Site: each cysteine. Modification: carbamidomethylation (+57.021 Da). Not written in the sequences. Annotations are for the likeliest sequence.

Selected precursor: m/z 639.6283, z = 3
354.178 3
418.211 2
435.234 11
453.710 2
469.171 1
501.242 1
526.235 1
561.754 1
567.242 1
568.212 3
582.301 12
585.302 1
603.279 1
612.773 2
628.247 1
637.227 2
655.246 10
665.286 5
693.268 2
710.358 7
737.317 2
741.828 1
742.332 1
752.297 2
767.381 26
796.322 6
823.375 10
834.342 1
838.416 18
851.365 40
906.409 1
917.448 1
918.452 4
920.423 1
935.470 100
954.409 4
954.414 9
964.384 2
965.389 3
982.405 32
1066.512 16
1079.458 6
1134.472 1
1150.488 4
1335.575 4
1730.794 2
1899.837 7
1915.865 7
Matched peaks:
354.178: internal PAGQ
418.211: y3-NH3
435.234: y3
501.242: internal PAGQF
568.212: b4
582.301: y4
655.246: b5
710.358: y5
741.828: b13^2+
742.332: b13^2+ M+1
752.297: b6
767.381: y6
823.375: a7
838.416: y7
851.365: b7
918.452: y8-NH3
935.470: y8
954.409: a8
982.405: b8
1066.512: y9
1079.458: b9
1150.488: b10
1335.575: b12
1730.794: y15
Proposed peptides: {"WDEHSPVMPAGQFPYR": 0.99}
Mods: none
Calculated monoisotopic mass: 1915.8676 Da
Precursor mass error: -2.3 ppm
Matched intensity: 84%
Backbone bonds with an ion: 11 of 15
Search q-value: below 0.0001
Source protein: Methylmalonyl-CoA mutase (Amuc_1984, B2UNS9)
Residues: 59-74
Taxon: Akkermansia muciniphila
Neutral mass: 1915.863 Da
Order not fixed by the main ion series: D2-H4, P14-R16

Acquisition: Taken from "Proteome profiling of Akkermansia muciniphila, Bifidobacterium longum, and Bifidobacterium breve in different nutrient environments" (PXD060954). Organism of origin: Akkermansia muciniphila ATCC BAA-835. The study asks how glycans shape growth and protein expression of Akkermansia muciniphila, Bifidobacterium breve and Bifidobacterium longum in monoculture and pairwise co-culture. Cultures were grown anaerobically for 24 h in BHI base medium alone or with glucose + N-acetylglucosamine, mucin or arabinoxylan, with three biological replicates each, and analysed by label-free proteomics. The sample: strain: ATCC BAA-835; treatment: monoculture; medium: BHI base medium; material: cell pellet; time: 24 h. For digestion, trypsin was used. Data were collected on timsTOF Pro.